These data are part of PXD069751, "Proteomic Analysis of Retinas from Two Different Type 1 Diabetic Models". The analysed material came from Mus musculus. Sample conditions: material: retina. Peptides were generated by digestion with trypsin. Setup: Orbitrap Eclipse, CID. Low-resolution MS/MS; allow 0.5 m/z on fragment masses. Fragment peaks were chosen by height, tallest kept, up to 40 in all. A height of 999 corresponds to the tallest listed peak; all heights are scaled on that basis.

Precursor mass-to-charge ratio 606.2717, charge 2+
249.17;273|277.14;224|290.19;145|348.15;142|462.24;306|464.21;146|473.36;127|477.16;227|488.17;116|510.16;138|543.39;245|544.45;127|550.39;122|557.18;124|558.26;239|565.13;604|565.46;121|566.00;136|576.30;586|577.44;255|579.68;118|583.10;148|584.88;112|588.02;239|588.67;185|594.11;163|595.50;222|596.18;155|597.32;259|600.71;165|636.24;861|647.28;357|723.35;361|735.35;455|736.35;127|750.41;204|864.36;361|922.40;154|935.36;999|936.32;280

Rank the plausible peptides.
EFADLM[Oxidation]AQDR (firm, 99%)

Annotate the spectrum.
290.19 [y2], 636.24 [y5], 864.36 [y7], 935.36 [y8], 277.14 [b2], 348.15 [b3], 576.30 [b5], 723.35 [b6], 922.40 [b8], 558.26 [b5-H2O], 249.17 [a2], 597.32 [parent-H2O++], 577.44 [b5 13C], 936.32 [y8 13C]